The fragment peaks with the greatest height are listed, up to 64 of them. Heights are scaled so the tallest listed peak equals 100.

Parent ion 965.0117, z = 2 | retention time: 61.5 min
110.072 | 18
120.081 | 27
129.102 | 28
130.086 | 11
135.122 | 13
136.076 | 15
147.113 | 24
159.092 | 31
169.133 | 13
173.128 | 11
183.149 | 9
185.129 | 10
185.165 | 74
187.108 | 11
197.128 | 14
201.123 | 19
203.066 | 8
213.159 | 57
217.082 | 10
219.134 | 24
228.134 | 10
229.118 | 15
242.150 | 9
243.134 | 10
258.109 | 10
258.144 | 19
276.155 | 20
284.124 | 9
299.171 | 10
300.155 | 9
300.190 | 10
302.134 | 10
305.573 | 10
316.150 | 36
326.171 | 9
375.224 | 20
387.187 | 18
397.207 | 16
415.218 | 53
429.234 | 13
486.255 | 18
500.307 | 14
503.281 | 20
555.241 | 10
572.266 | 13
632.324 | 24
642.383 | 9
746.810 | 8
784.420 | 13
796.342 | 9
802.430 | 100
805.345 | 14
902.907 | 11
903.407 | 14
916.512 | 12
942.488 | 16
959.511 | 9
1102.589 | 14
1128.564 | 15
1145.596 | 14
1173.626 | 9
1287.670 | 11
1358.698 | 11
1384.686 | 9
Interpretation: LVSDIANAWR[Deamidated]GLEQVEK
Confidence: 0.90
Not ruled out: none found
Modified residues: citrullination on R10; Molecular formula: C85H137N23O28; Precursor mass error: +4.4 ppm; Share of listed intensity explained: 69%; Bonds covered: 11 of 16; From protein: Alpha-actinin-3 (Actn3, O88990); Taxon: Mus musculus; Precursor neutral mass: 1928.009 Da; Residues whose order the peaks leave open: L1-V2, I5-A8, G11-L12
Matched peaks:
110.072 | 18 n/a
120.081 | 27 n/a
129.102 | 28 y1-H2O
130.086 | 11 y1-NH3
135.122 | 13 n/a
136.076 | 15 n/a
147.113 | 24 y1
159.092 | 31 immonium W
169.133 | 13 n/a
173.128 | 11 n/a
183.149 | 9 n/a
185.129 | 10 internal-IA
185.165 | 74 a2
187.108 | 11 internal-VS
197.128 | 14 n/a
201.123 | 19 internal-DI-CO
203.066 | 8 internal-SD
213.159 | 57 b2
217.082 | 10 n/a
219.134 | 24 n/a
228.134 | 10 internal-QV
229.118 | 15 internal-DI
242.150 | 9 n/a
243.134 | 10 internal-LE
258.109 | 10 internal-EQ
258.144 | 19 y2-H2O
276.155 | 20 y2
284.124 | 9 internal-VSD-H2O
299.171 | 10 internal-IAN
300.155 | 9 internal-DIA
300.190 | 10 b3
302.134 | 10 internal-VSD
305.573 | 10 n/a
316.150 | 36 internal-SDI
326.171 | 9 n/a
375.224 | 20 y3
387.187 | 18 internal-SDIA
397.207 | 16 b4-H2O
415.218 | 53 b4
429.234 | 13 n/a
486.255 | 18 y4-NH3
500.307 | 14 n/a
503.281 | 20 y4
555.241 | 10 n/a
572.266 | 13 n/a
632.324 | 24 y5
642.383 | 9 n/a
746.810 | 8 n/a
784.420 | 13 b8
796.342 | 9 n/a
802.430 | 100 y7
805.345 | 14 n/a
902.907 | 11 n/a
903.407 | 14 n/a
916.512 | 12 n/a
942.488 | 16 y8-NH3
959.511 | 9 y8
1102.589 | 14 n/a
1128.564 | 15 y9-NH3
1145.596 | 14 y9
1173.626 | 9 n/a
1287.670 | 11 n/a
1358.698 | 11 n/a
1384.686 | 9 y12-NH3

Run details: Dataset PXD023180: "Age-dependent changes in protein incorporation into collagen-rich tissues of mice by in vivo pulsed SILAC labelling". Sample origin: Mus musculus. Conditions of this sample: treatment: pulsed SILAC heavy lysine diet. Cleavage enzyme: trypsin. Fragmentation mode: HCD.